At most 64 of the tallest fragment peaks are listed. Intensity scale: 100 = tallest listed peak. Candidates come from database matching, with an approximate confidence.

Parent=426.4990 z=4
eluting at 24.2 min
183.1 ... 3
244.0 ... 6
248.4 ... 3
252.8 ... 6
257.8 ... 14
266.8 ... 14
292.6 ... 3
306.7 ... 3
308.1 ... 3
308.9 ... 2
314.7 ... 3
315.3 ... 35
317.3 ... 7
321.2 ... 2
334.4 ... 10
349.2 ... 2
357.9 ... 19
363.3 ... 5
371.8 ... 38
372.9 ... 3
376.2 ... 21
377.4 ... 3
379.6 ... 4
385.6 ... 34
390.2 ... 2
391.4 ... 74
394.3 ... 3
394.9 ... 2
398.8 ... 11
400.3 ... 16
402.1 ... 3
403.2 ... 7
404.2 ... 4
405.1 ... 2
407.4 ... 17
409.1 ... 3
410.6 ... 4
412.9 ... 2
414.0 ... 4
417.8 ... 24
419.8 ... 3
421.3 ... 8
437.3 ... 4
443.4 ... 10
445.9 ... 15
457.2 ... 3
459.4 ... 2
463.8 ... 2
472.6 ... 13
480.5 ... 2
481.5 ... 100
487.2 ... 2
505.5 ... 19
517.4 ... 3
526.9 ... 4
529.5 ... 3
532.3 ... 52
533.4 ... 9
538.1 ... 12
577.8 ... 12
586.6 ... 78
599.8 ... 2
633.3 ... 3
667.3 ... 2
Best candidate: (tmt)-SSQPLASK(ac)QEK(tmt)
Match confidence: near certain
Runners-up: none
Modified residues: a TMT 6/10/11-plex tag on the N-terminus, acetylation on K8 and a TMT 6/10/11-plex tag on K11; Formula: C68[13C]8H129N17[15N]2O24; Backbone bonds with an ion: 7 of 10; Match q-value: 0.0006; Organism: Homo sapiens; Measured neutral mass: 1701.967 Da; Order not fixed by the main ion series: S1-Q3, S7-K8
Peaks accounted for: b3 2+ at 266.8; b4 2+ or y6-H2O 3+ at 315.3; b5 2+ at 371.8; y1 at 376.2; y1 iso1 at 377.4; y8 3+ at 391.4; b6 2+ at 407.4; y5 2+ at 445.9; y6 2+ at 481.5; y2 at 505.5; b3 at 532.3; b3 iso1 at 533.4; y7 2+ at 538.1; y8 2+ at 586.6; y3 at 633.3

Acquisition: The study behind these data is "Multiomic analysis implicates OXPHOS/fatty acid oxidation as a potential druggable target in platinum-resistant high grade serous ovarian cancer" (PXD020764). The sample was obtained from Homo sapiens. Recorded for this sample: material: cells; health: high grade serous ovarian cancer; extract: acetyl-lysine peptide enrichment (acetylome); multiplexed conditions: cell line pairs (platinum-sensitive and resistant), carboplatin 8 h, 24 h or vehicle, plus bridge channel. Proteins were subjected to digestion with trypsin. Instrument: Orbitrap Fusion (fragmentation by CID). Fragment tolerance: 0.5 m/z.